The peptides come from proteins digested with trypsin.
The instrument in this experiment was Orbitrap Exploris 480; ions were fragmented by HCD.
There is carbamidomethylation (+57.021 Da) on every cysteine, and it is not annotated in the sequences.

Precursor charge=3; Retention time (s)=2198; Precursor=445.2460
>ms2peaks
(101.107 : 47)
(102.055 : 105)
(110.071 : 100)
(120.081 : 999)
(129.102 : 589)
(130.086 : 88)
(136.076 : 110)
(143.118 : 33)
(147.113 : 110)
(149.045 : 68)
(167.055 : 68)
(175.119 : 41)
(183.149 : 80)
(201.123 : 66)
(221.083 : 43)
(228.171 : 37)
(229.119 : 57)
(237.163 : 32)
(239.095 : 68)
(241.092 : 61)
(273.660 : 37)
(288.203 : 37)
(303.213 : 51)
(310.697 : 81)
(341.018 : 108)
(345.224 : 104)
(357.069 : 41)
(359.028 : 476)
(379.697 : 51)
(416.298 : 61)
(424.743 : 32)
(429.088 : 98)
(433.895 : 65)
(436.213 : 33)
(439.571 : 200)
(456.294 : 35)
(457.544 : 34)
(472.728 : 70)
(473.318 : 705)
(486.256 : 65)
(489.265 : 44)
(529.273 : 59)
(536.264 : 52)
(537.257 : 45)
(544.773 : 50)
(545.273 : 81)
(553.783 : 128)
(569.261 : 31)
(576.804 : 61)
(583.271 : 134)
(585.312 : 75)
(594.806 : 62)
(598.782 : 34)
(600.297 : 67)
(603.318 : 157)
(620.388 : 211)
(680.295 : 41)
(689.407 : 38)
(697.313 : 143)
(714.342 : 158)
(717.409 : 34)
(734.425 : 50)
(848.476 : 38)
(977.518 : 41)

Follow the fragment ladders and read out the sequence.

A precursor at m/z 445.2460 with charge 3+ means a neutral mass of 1332.716 Da.

y ions, from the C-terminus, starting at water plus a proton (19.018):
y1 147.113: +128.095 = K
y2 303.213: +156.100 = R
y3 416.298: +113.085 = L/I
y4 473.318: +57.020 = G
y5 620.388: +147.070 = F
y6 734.425: +114.037 = N
y7 848.476: +114.051 = N
y8 977.518: +129.042 = E
What remains between the final y ion and the whole peptide (MH+)? 356.21 = a gap that this step does not resolve

The b series is read from the N-terminus and starts from a proton (1.007):
b2 228.171: +227.164 = possibly K + V
b4 486.256: +258.085 = a mass that would fit E + E
b5 600.297: +114.041 = N
b6 714.342: +114.045 = N

Given the precursor mass, the b ion at 228.171 and the y ion at 977.518 break bonds that are 129.04 apart: E

So far the sequence reads [gap 227.164]EENNFGLRK, with masses in place of the unread parts. L stands for leucine or isoleucine, which have the same mass.

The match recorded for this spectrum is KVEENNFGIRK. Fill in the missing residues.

KV weighs 227.163, for the gap of 227.164.
The peptide's calculated mass is 1332.715 Da.

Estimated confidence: 0.99
Matched peaks:
ion	m/z
y1	147.113
y2	303.213
y3	416.298
y4	473.318
y4(2+)	237.163
y5	620.388
y5(2+)	310.697
y6	734.425
y7	848.476
y7(2+)	424.743
y8	977.518
y8(2+)	489.265
y9(2+)	553.783
y10(2+)	603.318
b2	228.171
b4	486.256
b5	600.297
b6	714.342
y1-H2O	129.102
y1-NH3	130.086
y4-NH3	456.294
y6-NH3	717.409
y9-H2O(2+)	544.773
y9-NH3(2+)	545.273
y10-NH3(2+)	594.806
b5-NH3	583.271
b6-NH3	697.313
b10-H2O(2+)	585.312
a1	101.107
p-NH3(3+)	439.571
int. VE-CO	201.123
int. VE	229.119
imm E	102.055
imm F	120.081